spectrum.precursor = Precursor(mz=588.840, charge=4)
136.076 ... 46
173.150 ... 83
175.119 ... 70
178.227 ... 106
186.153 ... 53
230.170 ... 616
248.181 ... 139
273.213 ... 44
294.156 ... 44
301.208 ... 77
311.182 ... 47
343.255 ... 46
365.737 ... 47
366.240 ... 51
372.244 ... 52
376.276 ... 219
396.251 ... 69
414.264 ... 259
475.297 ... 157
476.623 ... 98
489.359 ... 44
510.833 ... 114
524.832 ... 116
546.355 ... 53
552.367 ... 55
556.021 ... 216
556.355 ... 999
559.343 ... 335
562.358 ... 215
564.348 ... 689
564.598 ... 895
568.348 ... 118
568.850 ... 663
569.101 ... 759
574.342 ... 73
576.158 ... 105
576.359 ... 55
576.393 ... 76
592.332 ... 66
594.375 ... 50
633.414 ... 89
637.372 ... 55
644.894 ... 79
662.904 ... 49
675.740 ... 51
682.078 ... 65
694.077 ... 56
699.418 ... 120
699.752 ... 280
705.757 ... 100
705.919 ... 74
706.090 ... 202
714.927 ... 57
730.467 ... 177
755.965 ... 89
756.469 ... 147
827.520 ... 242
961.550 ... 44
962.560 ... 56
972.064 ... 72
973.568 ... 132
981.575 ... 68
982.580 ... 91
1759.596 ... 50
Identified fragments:
376.28: y1
489.36: y2
576.39: y3
633.41: y4
730.47: y5
365.74: y5 2+
827.52: y6
414.26: y6 2+
301.21: b1
372.24: b2
592.33: b4
475.30: b5 2+
524.83: b6 2+
559.34: b7-H3PO4 2+
273.21: a1
564.35: parent-H3PO4 4+
311.18: internal-PGR
136.08: immonium Y
230.17: cleaved tag
564.60: parent-H3PO4 4+ isotope
Ranking:
1. [TMT6plex]-AAGYK[TMT6plex]VS[Phospho]PGRPPGSIK[TMT6plex] [secure]
PTMs: a TMT 6/10/11-plex tag on the N-terminus, a TMT 6/10/11-plex tag on K5, phosphorylation on S7 and a TMT 6/10/11-plex tag on K16 | Formula: C95[13C]12H178N24[15N]3O29P | Theoretical neutral mass: 2351.3335 Da | Matched intensity: 41% | Cleavages seen: 11 of 15 | Protein: UPF0461 protein C5orf24 homolog (Q80X32) | Position in protein: 131-146 | Taxon: Mus musculus

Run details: The material is from Mus musculus. Phosphoproteomic comparison of IRE1 knockout mouse embryonic fibroblasts with knockout cells re-expressing HA-tagged IRE1, grown in 25 mM glucose medium. Biological replicates of both genotypes were TMT-labelled, pooled and analysed in a single multiplexed run after phosphopeptide enrichment. Sample details: strain: mouse embryonic fibroblasts; material: cells; medium: 25 mM glucose medium; extract: Fe-NTA phosphopeptide enrichment; mixed genotypes: IRE1 knockout and IRE1 knockout with IRE1-HA re-expression. The enzyme used for digestion was trypsin. Run on Orbitrap Fusion Lumos, fragmented with HCD.